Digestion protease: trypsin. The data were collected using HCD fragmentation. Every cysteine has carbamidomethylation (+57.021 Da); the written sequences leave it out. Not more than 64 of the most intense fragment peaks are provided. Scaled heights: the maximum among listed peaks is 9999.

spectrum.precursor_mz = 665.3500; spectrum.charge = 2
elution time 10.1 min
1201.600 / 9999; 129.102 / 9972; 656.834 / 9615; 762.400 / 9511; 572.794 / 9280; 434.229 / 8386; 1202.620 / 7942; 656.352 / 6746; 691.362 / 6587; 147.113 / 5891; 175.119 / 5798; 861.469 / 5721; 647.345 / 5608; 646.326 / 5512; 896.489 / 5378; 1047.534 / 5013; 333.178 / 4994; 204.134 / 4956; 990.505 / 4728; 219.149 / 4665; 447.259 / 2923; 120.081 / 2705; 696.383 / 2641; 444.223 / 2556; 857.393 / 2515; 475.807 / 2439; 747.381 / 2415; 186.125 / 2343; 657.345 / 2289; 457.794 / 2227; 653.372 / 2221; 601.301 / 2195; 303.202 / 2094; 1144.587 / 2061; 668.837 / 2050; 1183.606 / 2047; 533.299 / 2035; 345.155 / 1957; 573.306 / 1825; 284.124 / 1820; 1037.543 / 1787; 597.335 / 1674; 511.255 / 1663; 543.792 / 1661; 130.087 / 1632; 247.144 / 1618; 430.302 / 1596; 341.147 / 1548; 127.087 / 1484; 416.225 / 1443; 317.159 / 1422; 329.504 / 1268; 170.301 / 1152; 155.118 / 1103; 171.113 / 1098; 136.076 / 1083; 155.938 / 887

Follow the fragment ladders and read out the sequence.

The precursor, m/z 665.3500 with charge state 2+, has neutral mass 1328.685 Da.

Starting from water plus a proton (19.018), the y series reads from the C-terminus:
y1 147.113: +128.095 = K
y ion 333.178: +186.065 = a gap that fits W, or A + D, or E + G (order open)
y ion 434.229: +101.051 = T
y ion 533.299: +99.070 = V
y ion 691.362: +158.063 = a gap that fits A + S, or G + T (order open)
y ion 762.400: +71.038 = A
y ion 861.469: +99.069 = V
y ion 990.505: +129.036 = E
y ion 1047.534: +57.029 = G
y ion 1144.587: +97.053 = P
y ion 1201.600: +57.013 = G
Whole peptide (MH+) minus the last y ion: 128.09 = K

b ions read from the N-terminal end; the starting point is a proton (1.007):
b2 186.125: +185.118 = a gap that fits G + K (order open)
b ion 896.489: +710.364 = residues left unassigned
b ion 1183.606: +287.117 = a gap that fits T + W (order open)
Remainder from the last b ion to MH+ minus water: 128.08 = K

Partial sequence: KGPGEVA[158.063 Da]VT[186.065 Da]K.

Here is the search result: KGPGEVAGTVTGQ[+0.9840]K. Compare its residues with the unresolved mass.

The gap of 158.063 is GT, calculated 158.069.
The gap of 186.065 is GQ[+0.9840], calculated 186.064.
Whole peptide: calculated 1328.694 Da, measured 1328.685.

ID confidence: 99%
Assignments: 129.102 y1-H2O | 130.087 y1-NH3 | 147.113 y1 | 171.113 VA internal | 186.125 b2 | 284.124 PGE internal | 333.178 y3 | 341.147 GPGE internal | 434.229 y4 | 511.255 PGEVAG internal | 533.299 y5 | 572.794 y12^2 | 601.301 y13^2 | 656.352 precursor-H2O^2 | 656.834 precursor-NH3^2 | 691.362 y7 | 762.400 y8 | 861.469 y9 | 896.489 b10 | 990.505 y10 | 1037.543 b12-NH3 | 1047.534 y11 | 1144.587 y12 | 1183.606 b13 | 1201.600 y13